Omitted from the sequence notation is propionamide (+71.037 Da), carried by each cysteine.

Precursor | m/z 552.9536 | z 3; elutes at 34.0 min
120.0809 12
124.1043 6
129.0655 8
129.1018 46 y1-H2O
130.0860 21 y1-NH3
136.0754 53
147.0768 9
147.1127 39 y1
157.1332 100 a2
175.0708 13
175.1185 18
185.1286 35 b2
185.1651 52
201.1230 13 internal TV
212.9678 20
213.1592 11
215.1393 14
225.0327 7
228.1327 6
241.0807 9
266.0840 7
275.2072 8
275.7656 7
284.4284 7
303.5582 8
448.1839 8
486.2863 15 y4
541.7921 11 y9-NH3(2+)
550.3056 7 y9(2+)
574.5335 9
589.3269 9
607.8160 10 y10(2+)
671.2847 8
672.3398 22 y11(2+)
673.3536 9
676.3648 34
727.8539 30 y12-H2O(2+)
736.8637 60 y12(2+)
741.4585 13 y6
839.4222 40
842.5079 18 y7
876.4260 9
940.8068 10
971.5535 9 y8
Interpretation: ALEEDQETVRPLEK
Reliability: 99%
Mods: none | Formula: C70H117N19O27 | Calculated monoisotopic mass: 1655.8366 Da | Precursor error: +1.4 ppm | Intensity explained: 52% | Backbone bonds with an ion: 9 of 13 | Species: Bos taurus
Further peaks fit a co-eluting peptide: M[Oxidation]ATQASTLYSNNITK (3+), giving b4 448.1839, y5 589.3269, y6 676.3648, y7 839.4222

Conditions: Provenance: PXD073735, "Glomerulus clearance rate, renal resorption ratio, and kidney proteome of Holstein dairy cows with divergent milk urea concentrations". The sample under study is from Bos taurus. The proteins were cleaved with trypsin. The measurements were made on Q Exactive HF.